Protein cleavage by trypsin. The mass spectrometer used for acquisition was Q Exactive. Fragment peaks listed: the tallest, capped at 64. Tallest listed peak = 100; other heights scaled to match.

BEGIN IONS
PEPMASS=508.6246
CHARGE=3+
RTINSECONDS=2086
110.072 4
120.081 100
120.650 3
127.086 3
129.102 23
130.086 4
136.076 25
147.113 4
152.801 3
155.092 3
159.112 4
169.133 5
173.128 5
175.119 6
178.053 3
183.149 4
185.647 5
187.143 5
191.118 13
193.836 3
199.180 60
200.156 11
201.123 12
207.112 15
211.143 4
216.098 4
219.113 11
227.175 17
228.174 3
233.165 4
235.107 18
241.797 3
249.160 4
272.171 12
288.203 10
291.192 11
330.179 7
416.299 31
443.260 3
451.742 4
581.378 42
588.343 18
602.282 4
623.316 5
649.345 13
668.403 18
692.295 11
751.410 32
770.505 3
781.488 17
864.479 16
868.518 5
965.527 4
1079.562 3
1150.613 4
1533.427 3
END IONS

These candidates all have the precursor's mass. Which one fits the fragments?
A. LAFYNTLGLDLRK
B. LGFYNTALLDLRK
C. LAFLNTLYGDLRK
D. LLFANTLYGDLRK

Answer: D
For the b and y ions, the match counts are 2 for A, 2 for B, 6 for C and 9 for D.

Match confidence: 99%
Marked peaks: 120.081 -> Imm-F, 129.102 -> y1-H2O, 130.086 -> y1-NH3, 136.076 -> Imm-Y, 147.113 -> y1, 191.118 -> int FA-CO, 199.180 -> a2, 216.098 -> int NT, 219.113 -> int FA, 227.175 -> b2, 416.299 -> y3, 588.343 -> y5, 649.345 -> y11^2, 751.410 -> y6, 864.479 -> y7, 965.527 -> y8, 1079.562 -> y9, 1150.613 -> y10